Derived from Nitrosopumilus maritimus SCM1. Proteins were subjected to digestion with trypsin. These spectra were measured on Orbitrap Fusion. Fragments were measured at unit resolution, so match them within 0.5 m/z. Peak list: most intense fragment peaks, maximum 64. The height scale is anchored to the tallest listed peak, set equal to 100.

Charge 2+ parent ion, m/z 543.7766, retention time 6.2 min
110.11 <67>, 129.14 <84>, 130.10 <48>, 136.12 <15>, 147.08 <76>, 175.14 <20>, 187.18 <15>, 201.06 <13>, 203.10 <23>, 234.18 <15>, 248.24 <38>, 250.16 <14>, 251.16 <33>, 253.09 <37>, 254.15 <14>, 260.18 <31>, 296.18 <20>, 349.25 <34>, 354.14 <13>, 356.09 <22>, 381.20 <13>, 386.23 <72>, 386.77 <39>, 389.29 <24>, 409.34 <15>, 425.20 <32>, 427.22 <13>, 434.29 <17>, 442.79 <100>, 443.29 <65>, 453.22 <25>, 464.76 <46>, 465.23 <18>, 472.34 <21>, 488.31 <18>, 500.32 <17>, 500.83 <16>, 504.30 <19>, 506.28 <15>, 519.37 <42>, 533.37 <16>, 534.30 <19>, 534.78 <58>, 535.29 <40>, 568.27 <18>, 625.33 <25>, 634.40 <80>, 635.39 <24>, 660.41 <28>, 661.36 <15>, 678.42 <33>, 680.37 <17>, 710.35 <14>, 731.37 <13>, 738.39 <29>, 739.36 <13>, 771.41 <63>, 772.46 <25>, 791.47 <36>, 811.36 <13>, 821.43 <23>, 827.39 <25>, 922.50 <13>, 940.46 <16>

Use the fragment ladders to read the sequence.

For precursor m/z 543.7766 and charge 2+: neutral mass 1085.539 Da.

Reading from the C-terminal end, the y series starts at water plus a proton (19.018):
y1 147.08: +128.06 = K/Q
y2 248.24: +101.16 = T
y3 349.25: +101.01 = T
y5 519.37: +170.12 = a gap consistent with A + V, or G + L/I
y6 634.40: +115.03 = D
y7 771.41: +137.01 = H
Subtracting the last y ion from MH+: 315.14 = a gap consistent with E + W

b series, read from the N-terminus, beginning at a proton (1.007):
b2 203.10: +202.09 = a gap consistent with A + M, or D + S, or T + T
b4 453.22: +250.12 = a gap consistent with H + L/I, or S + Y
b5 568.27: +115.05 = D
b6 625.33: +57.06 = G
b7 738.39: +113.06 = L/I
b9 940.46: +202.07 = a gap consistent with A + M, or D + S, or T + T
Remainder from the last b ion to MH+ minus water: 128.08 = K/Q

Across the two ladders, b 203.10 to the complement of y 771.41: 113.04 = L/I

These singly charged ions give only part of the sequence: <gap 202.09>LHDGLTT(K/Q). Read L as L or I.

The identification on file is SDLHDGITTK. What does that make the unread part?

- SD: calculated 202.059, observed 202.09
The whole peptide comes to 1085.535 Da, against 1085.539 measured.

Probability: 0.99
Ion assignments:
110.11 → imm(H)
129.14 → y1-H2O
147.08 → y1
175.14 → a2
203.10 → b2
248.24 → y2
260.18 → y5^2+
349.25 → y3
386.23 → y7^2+
442.79 → y8^2+
453.22 → b4
500.32 → y9^2+
519.37 → y5
534.78 → parent-H2O^2+
568.27 → b5
625.33 → b6
634.40 → y6
635.39 → y6 M+1
710.35 → a7
738.39 → b7
739.36 → b7 M+1
771.41 → y7
772.46 → y7 M+1
821.43 → b8-H2O
922.50 → b9-H2O
940.46 → b9